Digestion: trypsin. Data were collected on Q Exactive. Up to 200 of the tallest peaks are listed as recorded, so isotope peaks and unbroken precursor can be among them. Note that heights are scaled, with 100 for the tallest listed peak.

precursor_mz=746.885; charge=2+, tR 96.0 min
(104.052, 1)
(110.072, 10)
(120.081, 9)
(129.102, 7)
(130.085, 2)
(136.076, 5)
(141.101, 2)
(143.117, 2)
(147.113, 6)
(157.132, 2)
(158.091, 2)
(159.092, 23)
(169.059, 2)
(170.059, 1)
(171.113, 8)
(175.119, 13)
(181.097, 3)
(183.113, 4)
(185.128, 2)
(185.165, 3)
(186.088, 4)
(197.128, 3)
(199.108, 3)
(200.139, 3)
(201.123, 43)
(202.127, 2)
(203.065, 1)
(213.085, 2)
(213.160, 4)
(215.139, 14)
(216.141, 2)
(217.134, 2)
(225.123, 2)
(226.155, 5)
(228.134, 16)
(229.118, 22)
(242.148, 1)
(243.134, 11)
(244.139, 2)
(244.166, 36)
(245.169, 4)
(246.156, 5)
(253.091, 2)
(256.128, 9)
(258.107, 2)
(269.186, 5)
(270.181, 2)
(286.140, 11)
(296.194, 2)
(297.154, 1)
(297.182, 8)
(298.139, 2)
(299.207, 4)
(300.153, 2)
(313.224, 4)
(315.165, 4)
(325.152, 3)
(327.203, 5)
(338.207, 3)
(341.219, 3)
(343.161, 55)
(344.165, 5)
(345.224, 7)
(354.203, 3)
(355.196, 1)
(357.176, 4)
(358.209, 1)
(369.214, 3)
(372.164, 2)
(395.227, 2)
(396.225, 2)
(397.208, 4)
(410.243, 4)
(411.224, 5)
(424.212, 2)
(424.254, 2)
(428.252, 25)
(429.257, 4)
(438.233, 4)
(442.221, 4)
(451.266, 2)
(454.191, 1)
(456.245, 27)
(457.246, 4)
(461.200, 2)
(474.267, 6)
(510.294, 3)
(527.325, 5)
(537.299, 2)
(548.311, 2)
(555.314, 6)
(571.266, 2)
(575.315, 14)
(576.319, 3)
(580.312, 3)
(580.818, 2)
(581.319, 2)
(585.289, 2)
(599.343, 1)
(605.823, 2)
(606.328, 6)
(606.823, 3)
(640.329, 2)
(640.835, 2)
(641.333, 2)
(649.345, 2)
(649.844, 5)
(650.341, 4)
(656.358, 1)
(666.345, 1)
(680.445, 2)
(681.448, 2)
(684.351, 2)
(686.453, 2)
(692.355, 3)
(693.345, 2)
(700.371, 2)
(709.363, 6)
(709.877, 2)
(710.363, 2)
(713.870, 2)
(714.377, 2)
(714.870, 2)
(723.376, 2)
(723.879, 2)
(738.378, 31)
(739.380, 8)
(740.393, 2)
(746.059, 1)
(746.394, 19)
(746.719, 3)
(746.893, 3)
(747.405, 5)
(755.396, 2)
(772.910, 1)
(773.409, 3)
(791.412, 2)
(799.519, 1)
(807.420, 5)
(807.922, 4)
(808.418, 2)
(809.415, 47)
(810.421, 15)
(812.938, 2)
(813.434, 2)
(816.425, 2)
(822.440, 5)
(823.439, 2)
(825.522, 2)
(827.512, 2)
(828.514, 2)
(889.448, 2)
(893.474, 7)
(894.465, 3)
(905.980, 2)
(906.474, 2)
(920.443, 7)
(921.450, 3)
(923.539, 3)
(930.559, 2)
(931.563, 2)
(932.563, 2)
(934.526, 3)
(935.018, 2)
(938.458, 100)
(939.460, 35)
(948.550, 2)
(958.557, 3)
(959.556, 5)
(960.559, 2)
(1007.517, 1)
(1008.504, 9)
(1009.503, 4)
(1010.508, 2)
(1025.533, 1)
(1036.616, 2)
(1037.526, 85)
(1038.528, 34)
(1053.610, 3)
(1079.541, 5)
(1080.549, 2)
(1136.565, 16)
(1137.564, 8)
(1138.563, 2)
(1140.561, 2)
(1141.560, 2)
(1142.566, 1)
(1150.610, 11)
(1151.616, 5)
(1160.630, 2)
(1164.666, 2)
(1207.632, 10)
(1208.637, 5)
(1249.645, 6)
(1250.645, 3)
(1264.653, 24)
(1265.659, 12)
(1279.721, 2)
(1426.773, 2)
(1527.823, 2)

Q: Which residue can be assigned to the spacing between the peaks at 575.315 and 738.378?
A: The gap comes to 163.063. The residue that fits is tyrosine (Y), residue mass 163.063.

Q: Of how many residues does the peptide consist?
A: Its length is 14 residues.

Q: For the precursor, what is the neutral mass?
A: The calculation (m/z − 1.00728) × 2 returns 1491.755 Da.

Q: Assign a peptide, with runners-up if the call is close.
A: DLGGLVEAYTEVAR (0.99)

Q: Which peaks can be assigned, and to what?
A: 938.458 y8 | 1037.526 y9 | 343.161 b4 | 809.415 y7 | 201.123 a2 | 939.460 y8+i | 1038.528 y9+i | 738.378 y6 | 456.245 b5 | 428.252 a5 | 1264.653 y12 | 229.118 b2 | 228.134 int. LGG | 810.421 y7+i | 575.315 y5 | 175.119 y1 | 1265.659 y12+i | 286.140 b3 | 1150.610 y10 | 1207.632 y11 | 739.380 y6+i | 171.113 int. LG | 920.443 y8-H2O | 345.224 y3 | 474.267 y4 | 555.314 b6 | 1208.637 y11+i | 136.076 Imm-Y | 1151.616 y10+i | 344.165 b4+i | 327.203 int. GGLV | 246.156 y2 | 213.160 int. LV | 457.246 b5+i | 429.257 a5+i | 315.165 a4 | 438.233 b5-H2O | 325.152 b4-H2O | 185.165 int. LV-CO | 576.319 y5+i | 341.219 int. LGGL | 921.450 y8-H2O+i | 202.127 a2+i | 300.153 int. VEA | 143.117 int. LG-CO | 684.351 b7 | 791.412 y7-H2O | 270.181 int. GLV | 537.299 b6-H2O | 158.091 y1-NH3 | 755.396 b8 | 656.358 a7 | 666.345 b7-H2O

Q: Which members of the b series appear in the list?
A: b2, b3, b4, b5, b6, b7 and b8.

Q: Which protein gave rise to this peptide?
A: Phosphoribosylaminoimidazole-succinocarboxamide synthase (purC1, A0A9W6GWJ3, Methylocystis echinoides), residues 243 to 256; it is shared, with other genes numbering 1.

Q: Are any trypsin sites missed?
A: None.